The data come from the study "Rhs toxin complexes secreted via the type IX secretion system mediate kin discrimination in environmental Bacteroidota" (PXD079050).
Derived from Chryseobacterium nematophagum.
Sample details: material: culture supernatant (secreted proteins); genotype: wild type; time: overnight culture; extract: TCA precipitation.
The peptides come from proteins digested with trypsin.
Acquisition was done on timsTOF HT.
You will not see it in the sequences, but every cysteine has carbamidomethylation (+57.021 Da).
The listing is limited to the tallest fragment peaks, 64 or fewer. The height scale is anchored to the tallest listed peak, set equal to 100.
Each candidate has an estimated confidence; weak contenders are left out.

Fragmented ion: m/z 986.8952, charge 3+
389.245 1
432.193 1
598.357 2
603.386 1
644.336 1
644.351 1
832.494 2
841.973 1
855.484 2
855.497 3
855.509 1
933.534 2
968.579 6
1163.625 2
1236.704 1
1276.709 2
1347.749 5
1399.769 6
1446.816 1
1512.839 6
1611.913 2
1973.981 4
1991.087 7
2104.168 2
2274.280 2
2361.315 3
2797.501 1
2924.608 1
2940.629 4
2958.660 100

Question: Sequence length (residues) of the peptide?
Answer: A total of 27 residues.

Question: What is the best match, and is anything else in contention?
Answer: KEINLSGIIPGNYIVAIETTTQTINKK
Estimated probability: 99%

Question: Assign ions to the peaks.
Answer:
precursor: 2958.66
y18: 1991.09
b13: 1399.77
b9: 968.58
b14: 1512.84
y12: 1347.75
y22: 2361.32
b8: 855.50
b5: 598.36
y10: 1163.63
b15: 1611.91
y7: 832.49
y21: 2274.28
y19: 2104.17
y11: 1276.71
y8: 933.53
y13: 1446.82
b16(2+): 841.97
y5: 603.39
b12: 1236.70
y3: 389.25